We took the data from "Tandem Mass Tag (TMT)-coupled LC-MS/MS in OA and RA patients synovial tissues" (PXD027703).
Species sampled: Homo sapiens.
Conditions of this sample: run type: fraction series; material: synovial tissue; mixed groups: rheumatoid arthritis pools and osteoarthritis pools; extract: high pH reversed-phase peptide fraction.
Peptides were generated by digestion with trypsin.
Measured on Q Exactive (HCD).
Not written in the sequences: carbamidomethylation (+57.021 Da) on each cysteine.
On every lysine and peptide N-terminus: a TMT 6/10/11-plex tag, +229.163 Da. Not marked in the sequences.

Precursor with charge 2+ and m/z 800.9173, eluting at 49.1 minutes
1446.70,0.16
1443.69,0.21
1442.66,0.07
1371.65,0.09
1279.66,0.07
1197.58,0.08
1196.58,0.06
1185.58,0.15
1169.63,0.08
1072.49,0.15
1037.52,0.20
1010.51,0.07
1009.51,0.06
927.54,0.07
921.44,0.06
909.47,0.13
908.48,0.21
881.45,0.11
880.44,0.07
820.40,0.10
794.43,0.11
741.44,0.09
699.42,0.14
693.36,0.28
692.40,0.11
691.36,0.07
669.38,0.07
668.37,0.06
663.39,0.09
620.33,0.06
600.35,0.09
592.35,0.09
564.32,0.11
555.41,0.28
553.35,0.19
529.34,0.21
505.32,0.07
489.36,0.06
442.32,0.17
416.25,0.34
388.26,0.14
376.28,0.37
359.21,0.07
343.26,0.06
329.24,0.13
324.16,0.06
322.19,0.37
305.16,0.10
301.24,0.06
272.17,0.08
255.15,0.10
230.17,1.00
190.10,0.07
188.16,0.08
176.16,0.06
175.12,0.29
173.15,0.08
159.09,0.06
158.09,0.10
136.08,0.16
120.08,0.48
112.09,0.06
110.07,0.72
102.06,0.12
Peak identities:
tag ion	230.17
immonium F	120.08
y2	322.19
b1	416.25
y1	175.12
y5	693.36
b5	908.48
b2	529.34
b6	1037.52
immonium Y	136.08
y8	1072.49
y9	1185.58
a1	388.26
immonium E	102.06
y4	564.32
b3	692.40
y1-NH3	158.09
y2-NH3	305.16
immonium W	159.09
immonium R-NH3	112.09
Likeliest peptide: WIYTDELEFR (confident)
Modifications: only the fixed ones
Formula: C73[13C]4H110N15[15N]O21
Calculated mass: 1599.8136 Da
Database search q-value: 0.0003
Protein match: Rabankyrin-5 (ANKFY1, Q9P2R3)
Organism: Homo sapiens
Observed mass: 1599.820 Da
Residues the ladder does not order: T4-D5, L7-E8